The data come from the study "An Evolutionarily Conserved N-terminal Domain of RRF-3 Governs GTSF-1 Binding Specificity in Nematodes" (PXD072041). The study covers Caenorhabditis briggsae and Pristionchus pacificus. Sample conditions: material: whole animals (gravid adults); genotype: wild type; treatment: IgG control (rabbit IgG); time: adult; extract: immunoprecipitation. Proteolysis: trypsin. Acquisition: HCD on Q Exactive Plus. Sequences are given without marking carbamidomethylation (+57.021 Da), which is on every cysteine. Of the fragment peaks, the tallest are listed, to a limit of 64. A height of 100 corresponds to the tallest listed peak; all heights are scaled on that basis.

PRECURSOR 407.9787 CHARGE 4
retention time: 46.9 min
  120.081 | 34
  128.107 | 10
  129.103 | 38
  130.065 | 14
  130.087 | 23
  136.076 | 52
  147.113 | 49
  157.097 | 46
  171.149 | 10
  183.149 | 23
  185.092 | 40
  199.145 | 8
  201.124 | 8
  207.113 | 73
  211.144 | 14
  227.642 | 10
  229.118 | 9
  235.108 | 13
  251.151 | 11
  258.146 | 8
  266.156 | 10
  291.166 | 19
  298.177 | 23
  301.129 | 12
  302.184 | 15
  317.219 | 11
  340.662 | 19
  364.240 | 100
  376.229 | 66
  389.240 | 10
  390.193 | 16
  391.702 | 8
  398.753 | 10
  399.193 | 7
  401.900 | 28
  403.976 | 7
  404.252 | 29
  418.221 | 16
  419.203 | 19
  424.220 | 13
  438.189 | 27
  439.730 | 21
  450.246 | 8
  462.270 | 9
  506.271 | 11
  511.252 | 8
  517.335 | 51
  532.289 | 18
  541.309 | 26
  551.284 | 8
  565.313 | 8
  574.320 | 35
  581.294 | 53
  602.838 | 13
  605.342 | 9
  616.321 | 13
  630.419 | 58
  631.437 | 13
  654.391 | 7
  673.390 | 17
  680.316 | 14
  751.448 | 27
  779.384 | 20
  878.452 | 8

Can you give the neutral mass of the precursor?
1627.886 Da, obtained as 4 × (m/z − 1.00728).

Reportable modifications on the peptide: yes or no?
Negative.

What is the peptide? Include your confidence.
YHHIEVVPLSHAVK
Confidence: very strong

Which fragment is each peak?
129.103 is y1-H2O | 130.087 is y1-NH3 | 136.076 is Imm-Y | 147.113 is y1 | 227.642 is y4 2+ | 251.151 is y7 3+ | 298.177 is int. PLS | 301.129 is b2 | 317.219 is y3 | 340.662 is b5 2+ | 376.229 is y7 2+ | 390.193 is b6 2+ | 438.189 is b3 | 439.730 is b7 2+ | 506.271 is int. PLSHA | 541.309 is y5 | 605.342 is int. PLSHAV | 654.391 is y6 | 680.316 is b5 | 751.448 is y7 | 779.384 is b6 | 878.452 is b7